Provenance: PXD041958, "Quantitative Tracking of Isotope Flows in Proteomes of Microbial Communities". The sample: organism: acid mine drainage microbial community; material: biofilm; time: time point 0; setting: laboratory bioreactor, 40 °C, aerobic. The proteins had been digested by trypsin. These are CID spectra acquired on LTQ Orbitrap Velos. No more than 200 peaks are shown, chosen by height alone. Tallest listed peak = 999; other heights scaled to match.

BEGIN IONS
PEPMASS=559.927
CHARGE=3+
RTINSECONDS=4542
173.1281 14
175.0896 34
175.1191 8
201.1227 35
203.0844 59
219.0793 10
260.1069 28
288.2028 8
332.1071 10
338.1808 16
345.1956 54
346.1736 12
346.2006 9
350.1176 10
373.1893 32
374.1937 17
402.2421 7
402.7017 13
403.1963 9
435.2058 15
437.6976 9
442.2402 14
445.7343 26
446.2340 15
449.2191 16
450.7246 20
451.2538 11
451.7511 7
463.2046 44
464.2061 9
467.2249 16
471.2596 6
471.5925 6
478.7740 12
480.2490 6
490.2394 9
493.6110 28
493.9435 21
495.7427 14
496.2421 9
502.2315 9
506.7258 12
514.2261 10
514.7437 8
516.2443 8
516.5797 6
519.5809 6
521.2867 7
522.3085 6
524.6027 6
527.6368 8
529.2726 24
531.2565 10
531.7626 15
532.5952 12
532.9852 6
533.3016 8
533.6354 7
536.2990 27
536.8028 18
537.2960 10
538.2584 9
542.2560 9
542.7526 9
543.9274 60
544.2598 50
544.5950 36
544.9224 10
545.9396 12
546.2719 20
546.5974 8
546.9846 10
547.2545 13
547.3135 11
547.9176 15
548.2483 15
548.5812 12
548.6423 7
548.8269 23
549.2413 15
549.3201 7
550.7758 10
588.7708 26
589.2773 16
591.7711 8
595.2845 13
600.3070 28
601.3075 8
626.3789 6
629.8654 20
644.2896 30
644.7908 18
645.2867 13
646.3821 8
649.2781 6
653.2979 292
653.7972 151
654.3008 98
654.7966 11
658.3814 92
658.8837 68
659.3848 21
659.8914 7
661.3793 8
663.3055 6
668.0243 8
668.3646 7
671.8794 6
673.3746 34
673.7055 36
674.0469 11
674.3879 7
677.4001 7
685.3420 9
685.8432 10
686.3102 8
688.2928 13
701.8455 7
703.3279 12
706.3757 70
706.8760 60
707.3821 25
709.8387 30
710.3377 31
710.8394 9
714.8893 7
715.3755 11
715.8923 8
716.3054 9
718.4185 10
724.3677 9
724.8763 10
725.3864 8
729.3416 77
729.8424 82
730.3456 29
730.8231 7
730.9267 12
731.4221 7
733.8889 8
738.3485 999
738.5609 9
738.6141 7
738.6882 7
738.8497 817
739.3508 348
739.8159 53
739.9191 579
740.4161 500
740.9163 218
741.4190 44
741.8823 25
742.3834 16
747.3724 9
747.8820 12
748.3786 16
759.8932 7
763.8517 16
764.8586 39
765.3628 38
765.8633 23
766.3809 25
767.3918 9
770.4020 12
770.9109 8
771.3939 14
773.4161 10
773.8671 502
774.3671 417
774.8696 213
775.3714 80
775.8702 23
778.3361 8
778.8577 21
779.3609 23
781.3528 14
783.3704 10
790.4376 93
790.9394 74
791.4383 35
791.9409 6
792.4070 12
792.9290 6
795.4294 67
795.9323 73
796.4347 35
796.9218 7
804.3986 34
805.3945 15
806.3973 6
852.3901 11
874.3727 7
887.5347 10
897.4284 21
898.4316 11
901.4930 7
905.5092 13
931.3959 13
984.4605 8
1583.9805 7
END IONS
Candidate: MAGIEDAWGFASGHTK
P(correct): 99%
Lower-ranked matches: none in contention
Modifications: none | Chemical formula: C74H108N20O23S | Intensity explained: 42% | Bond coverage: 12 of 15 | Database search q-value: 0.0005
Fragment assignments:
a2	175.0896
b2	203.0844
b3	260.1069
a4	345.1956
a4 13C	346.2006
b4	373.1893
b4 13C	374.1937
y8++	402.7017
y4	442.2402
y9++	495.7427
y9++ 13C	496.2421
b5	502.2315
y15+++	516.2443
y15+++ 13C	516.5797
y5	529.2726
y10++	531.2565
y11++	588.7708
y11++ 13C	589.2773
y6	600.3070
y6 13C	601.3075
y12-H2O++	644.2896
y12-H2O++ 13C	644.7908
y12-H2O++ 13C2	645.2867
y12++	653.2979
y12++ 13C	653.7972
y12++ 13C2	654.3008
y12++ 13C3	654.7966
b7	688.2928
y13++	709.8387
y13++ 13C	710.3377
y13++ 13C2	710.8394
y14-H2O++	729.3416
y14-H2O++ 13C	729.8424
y14-H2O++ 13C2	730.3456
y14++	738.3485
y7	747.3724
y15-H2O++	764.8586
y15-H2O++ 13C	765.3628
y15-H2O++ 13C2	765.8633
y15++	773.8671
y15++ 13C	774.3671
y15++ 13C2	774.8696
y15++ 13C3	775.3714
y8	804.3986
b8	874.3727
b9	931.3959